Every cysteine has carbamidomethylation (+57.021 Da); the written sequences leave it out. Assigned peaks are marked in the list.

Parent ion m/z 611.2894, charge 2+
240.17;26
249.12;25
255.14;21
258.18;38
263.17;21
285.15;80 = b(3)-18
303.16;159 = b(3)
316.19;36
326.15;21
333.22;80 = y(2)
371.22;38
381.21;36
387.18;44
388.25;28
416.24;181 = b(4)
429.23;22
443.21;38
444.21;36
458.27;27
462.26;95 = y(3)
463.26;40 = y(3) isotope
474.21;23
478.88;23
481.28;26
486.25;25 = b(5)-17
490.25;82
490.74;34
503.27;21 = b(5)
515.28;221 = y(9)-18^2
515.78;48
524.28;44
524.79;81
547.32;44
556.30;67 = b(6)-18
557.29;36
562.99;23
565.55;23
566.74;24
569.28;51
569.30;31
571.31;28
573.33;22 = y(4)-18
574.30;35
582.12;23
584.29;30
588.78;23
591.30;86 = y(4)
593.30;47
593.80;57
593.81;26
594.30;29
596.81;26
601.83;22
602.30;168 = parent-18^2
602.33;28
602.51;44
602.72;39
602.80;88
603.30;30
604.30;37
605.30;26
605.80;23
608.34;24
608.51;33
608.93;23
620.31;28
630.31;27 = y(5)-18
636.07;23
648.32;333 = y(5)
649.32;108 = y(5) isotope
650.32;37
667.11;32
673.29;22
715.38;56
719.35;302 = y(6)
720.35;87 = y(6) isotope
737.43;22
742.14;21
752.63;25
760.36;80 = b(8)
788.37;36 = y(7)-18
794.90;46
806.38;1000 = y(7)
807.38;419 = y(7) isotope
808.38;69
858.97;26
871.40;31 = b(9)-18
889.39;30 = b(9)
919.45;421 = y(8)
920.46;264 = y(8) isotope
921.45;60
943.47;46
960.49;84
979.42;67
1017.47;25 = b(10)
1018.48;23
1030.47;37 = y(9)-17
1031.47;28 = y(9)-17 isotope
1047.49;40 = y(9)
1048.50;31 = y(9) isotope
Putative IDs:
1) SSQISAGEEKW, confident, 99%
Calculated mass: 1220.5673 Da
Bonds covered: 9 of 10

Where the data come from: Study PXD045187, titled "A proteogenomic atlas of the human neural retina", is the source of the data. The sample under study is from Homo sapiens. Experimental condition: material: neural retina; clinical group: healthy (no visual impairment). The protease used was chymotrypsin. The instrument in this experiment was timsTOF Pro 2. Expect fragment mass errors of up to 0.5 m/z.